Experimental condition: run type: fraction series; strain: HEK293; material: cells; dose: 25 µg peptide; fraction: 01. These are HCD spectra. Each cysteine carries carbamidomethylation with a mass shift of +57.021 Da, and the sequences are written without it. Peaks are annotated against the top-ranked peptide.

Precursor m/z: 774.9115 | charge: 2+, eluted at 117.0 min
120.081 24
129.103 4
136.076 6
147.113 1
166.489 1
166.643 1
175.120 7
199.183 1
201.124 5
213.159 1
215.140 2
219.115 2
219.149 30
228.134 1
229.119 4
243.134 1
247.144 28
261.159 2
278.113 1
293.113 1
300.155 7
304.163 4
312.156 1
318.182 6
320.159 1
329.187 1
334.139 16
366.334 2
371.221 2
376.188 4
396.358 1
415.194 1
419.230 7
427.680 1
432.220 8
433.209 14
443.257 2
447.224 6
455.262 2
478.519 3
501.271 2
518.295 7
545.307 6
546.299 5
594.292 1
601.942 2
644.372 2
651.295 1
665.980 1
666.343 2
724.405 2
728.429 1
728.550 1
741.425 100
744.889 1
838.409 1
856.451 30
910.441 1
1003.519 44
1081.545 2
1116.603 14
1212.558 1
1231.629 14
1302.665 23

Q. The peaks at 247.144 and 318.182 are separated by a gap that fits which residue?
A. The spacing comes out at 71.038. That corresponds to alanine (A), residue mass 71.037.

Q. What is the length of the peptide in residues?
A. It contains 13 residues.

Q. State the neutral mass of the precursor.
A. A neutral mass of 1547.808 Da follows from (m/z − 1.00728) × 2.

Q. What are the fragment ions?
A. 175.12 (y1), 304.16 (y2), 432.22 (y3), 545.31 (y4), 644.37 (y5), 741.43 (y6), 371.22 (y6++), 856.45 (y7), 1003.52 (y8), 1116.60 (y9), 1231.63 (y10), 1302.67 (y11), 247.14 (b2), 318.18 (b3), 433.21 (b4), 546.30 (b5), 724.41 (y6-NH3), 415.19 (b4-H2O), 219.15 (a2), 518.30 (a5), 201.12 (int(DL-CO)), 213.16 (int(VI)), 219.12 (int(FA)), 229.12 (int(DL)), 261.16 (int(LF)), 300.16 (int(ADL)), 312.16 (int(DPV)), 334.14 (int(FAD)), 376.19 (int(DLF)), 447.22 (int(FADL)), 120.08 (F immonium)

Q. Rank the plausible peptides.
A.
1. VFADLFDPVIQER - very strong

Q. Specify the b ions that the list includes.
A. b2, b3, b4 and b5.